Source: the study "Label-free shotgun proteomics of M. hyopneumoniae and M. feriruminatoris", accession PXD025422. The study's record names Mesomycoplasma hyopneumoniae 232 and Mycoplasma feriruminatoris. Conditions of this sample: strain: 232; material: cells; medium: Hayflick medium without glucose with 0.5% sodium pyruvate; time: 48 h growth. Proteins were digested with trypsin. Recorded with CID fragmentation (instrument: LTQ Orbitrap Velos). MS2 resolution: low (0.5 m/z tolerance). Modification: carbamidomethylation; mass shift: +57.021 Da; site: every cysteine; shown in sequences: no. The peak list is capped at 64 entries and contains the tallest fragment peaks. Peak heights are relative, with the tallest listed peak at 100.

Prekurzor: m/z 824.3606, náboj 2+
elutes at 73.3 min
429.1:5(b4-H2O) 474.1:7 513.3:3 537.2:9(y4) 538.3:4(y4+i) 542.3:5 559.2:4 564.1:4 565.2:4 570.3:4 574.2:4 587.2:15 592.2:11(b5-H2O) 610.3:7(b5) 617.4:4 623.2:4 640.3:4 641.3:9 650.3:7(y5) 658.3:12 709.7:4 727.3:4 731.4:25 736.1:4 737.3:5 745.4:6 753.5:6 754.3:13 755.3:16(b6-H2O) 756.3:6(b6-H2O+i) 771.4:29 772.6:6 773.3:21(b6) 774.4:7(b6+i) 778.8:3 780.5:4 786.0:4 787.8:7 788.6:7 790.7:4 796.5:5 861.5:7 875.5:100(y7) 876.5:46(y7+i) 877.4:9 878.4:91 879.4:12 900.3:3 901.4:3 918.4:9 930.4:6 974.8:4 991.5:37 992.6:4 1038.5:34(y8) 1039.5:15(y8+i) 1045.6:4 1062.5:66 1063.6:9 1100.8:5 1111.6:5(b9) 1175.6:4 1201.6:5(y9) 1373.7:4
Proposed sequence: SEDDYYPQINFEK [0.99]
Share of listed intensity explained: 38%
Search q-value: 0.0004
Protein: Uncharacterized protein (mhp385, Q600R9)
Residues: 342-354
Taxon: Mesomycoplasma hyopneumoniae
Observed mass: 1646.707 Da